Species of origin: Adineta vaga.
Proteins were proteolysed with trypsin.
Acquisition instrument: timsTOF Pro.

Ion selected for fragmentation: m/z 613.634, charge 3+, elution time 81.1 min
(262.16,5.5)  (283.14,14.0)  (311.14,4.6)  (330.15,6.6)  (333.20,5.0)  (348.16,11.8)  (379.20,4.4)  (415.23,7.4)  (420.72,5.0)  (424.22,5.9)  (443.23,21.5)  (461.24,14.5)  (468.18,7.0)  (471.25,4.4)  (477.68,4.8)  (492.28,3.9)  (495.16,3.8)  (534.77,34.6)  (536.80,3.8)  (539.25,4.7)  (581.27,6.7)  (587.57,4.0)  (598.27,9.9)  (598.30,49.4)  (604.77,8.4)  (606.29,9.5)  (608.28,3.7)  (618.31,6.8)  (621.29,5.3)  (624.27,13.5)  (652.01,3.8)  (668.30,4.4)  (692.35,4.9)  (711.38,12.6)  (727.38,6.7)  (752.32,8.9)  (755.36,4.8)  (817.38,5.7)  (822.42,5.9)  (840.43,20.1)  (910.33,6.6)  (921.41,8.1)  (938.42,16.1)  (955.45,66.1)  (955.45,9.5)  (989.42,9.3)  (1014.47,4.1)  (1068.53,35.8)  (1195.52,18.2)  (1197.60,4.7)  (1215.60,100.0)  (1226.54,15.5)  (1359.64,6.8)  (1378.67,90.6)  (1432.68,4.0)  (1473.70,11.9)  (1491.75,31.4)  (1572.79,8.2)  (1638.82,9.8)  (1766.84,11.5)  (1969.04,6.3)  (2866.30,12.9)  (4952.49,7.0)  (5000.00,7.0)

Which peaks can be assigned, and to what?
283.14 (int(YF-CO)) | 311.14 (int(YF)) | 330.15 (b3-H2O) | 348.16 (b3) | 420.72 (y7++) | 424.22 (int(FLY)) | 443.23 (b4-H2O) | 461.24 (b4) | 471.25 (int(LDEL)) | 534.77 (y9++) | 539.25 (int(YFLD)) | 581.27 (y5-NH3) | 598.30 (y5) | 606.29 (b5-H2O) | 711.38 (y6) | 822.42 (y7-H2O) | 840.43 (y7) | 938.42 (y8-NH3) | 955.45 (y8) | 1068.53 (y9) | 1197.60 (y10-H2O) | 1215.60 (y10) | 1378.67 (b11) | 1491.75 (y12) | 1638.82 (y13)

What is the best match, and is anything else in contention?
{"EAFLYFLDELHEQGK": 0.99}